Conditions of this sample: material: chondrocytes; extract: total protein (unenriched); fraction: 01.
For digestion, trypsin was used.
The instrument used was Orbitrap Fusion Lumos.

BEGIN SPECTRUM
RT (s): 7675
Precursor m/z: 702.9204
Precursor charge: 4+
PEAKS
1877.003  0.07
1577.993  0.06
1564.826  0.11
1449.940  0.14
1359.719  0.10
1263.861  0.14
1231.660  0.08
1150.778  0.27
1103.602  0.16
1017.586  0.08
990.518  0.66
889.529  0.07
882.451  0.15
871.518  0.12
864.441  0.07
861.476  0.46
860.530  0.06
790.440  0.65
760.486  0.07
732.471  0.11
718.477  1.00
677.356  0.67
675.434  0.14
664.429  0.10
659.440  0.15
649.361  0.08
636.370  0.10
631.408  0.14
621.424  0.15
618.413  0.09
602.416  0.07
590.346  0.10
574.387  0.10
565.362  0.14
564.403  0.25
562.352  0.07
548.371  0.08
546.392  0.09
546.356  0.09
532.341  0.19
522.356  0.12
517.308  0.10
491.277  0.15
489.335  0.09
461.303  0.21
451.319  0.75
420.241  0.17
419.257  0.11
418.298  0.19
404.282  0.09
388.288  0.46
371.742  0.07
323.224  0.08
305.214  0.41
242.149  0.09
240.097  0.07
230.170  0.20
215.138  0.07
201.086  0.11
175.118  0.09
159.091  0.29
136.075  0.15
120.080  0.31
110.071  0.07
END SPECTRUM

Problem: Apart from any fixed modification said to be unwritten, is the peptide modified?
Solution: Yes - a TMTpro tag on the N-terminus, a TMTpro tag on K12 and a TMTpro tag on K16.

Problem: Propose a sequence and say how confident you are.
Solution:
1. (tmtpro)-DAWLAELQQWLK(tmtpro)PGLK(tmtpro) (99%)

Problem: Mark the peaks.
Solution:
mz,ion
159.09,immonium W
201.09,internal AE
242.15,internal LQ
305.21,tag ion
420.24,b1
451.32,y1
491.28,b2
546.39,y2-H2O
564.40,y2
621.42,y3
649.36,a3
677.36,b3
718.48,y4
732.47,internal WLK(tmtpro)
790.44,b4
860.53,internal QWLK(tmtpro)
861.48,b5
990.52,b6
1103.60,b7
1150.78,y5
1231.66,b8
1263.86,y6
1359.72,b9
1449.94,y7
1577.99,y8

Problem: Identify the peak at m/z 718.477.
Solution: mz=718.477; ion=y4; description=the last 4 residues (PGLK), charge 1+

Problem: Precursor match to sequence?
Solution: Theoretical m/z 702.9203; mass error +0.2 ppm.

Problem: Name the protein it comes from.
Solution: Monocyte differentiation antigen CD14 (Cd14, P10810), residues 154 to 169.

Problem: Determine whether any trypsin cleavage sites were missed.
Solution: None were missed.